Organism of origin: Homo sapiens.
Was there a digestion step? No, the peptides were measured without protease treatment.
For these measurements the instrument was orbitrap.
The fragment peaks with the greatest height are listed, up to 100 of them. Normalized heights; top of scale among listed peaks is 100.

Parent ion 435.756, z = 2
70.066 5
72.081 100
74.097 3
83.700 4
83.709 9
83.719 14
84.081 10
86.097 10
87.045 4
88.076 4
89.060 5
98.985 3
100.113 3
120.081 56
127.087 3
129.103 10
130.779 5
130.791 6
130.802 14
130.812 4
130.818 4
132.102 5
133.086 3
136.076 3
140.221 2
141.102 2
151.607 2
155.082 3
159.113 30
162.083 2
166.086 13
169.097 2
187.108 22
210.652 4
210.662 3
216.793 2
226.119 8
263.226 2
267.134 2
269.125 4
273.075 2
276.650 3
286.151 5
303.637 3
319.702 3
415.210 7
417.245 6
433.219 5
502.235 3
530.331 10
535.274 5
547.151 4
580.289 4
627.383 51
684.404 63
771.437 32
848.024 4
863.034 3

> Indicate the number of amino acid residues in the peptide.
8 residues.

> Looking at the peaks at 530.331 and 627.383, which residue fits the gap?
That is a gap of 97.052, so it matches proline (P) (residue mass 97.053).

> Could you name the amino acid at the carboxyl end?
Leucine or isoleucine, L/I.

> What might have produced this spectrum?
VSGPLREL
Estimated probability: 0.99

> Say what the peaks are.
70.066 -> P immonium, 72.081 -> V immonium, 86.097 -> L/I immonium, 127.087 -> GP-CO internal, 132.102 -> y1, 155.082 -> GP internal, 159.113 -> a2, 169.097 -> b2-H2O, 187.108 -> b2, 226.119 -> b3-H2O, 286.151 -> RE internal, 417.245 -> y3, 530.331 -> y4, 627.383 -> y5, 684.404 -> y6, 771.437 -> y7